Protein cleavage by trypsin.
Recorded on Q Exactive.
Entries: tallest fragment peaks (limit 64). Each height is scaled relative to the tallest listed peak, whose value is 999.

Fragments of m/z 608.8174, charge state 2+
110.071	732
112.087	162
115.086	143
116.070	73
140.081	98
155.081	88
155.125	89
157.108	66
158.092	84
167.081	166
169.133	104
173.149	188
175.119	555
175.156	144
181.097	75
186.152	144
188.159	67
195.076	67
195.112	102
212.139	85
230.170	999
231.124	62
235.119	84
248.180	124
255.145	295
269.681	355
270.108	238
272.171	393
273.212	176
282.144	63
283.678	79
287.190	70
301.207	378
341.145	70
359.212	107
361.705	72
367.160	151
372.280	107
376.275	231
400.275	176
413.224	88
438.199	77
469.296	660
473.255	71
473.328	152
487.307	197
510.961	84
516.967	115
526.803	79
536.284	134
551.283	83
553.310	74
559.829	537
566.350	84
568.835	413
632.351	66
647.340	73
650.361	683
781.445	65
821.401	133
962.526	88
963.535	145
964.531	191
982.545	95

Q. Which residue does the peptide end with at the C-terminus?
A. That is arginine (R).

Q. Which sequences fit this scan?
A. (tmt)-AVS(ph)PPPSPR
Confidence: 0.99

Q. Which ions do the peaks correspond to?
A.
| m/z | ion |
|---|---|
| 112.087 | imm R-NH3 |
| 157.108 | y1-H2O |
| 158.092 | y1-NH3 |
| 175.119 | y1 |
| 230.170 | intact tag |
| 255.145 | y2-NH3 |
| 272.171 | y2 |
| 273.212 | a1 |
| 282.144 | int PPS |
| 301.207 | b1 |
| 372.280 | a2 |
| 400.275 | b2 |
| 469.296 | b3-H3PO4 |
| 536.284 | y5-NH3 |
| 553.310 | y5 |
| 559.829 | precursor-H3PO4²⁺ |
| 566.350 | b4-H3PO4 |
| 632.351 | y6-H2O |
| 650.361 | y6 |

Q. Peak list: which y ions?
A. y1, y2, y5 and y6.